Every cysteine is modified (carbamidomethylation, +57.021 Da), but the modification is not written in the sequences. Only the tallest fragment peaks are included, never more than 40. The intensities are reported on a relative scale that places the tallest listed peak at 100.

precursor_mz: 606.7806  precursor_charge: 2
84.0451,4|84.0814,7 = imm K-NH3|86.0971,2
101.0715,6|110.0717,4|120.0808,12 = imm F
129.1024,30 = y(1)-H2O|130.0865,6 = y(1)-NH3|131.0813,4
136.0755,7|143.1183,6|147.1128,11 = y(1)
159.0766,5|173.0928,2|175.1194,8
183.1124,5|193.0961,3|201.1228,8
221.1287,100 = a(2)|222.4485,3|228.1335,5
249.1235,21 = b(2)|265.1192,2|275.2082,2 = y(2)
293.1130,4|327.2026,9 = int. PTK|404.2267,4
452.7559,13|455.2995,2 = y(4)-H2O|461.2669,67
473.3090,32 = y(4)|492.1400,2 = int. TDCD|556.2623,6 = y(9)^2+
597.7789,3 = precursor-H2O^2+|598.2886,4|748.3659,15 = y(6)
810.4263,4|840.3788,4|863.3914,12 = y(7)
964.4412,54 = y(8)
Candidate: TFTDCDPTKK
Posterior probability: 0.99
Other contenders: n/a
Modified residues: only the fixed ones | Intensity explained: 65% | Cleavages seen: 7 of 9 | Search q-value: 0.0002

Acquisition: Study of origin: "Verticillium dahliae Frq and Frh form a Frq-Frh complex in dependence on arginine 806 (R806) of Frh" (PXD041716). The sample analysed here came from Verticillium dahliae JR2. Experimental condition: strain: JR2; material: mycelium; medium: simulated xylem medium; time: 2 days; extract: GFP pull-down eluate. Protease: trypsin. What were the spectra measured on? Q Exactive HF. Fragment peaks have been charge-reduced to 1+ wherever their charge could be determined.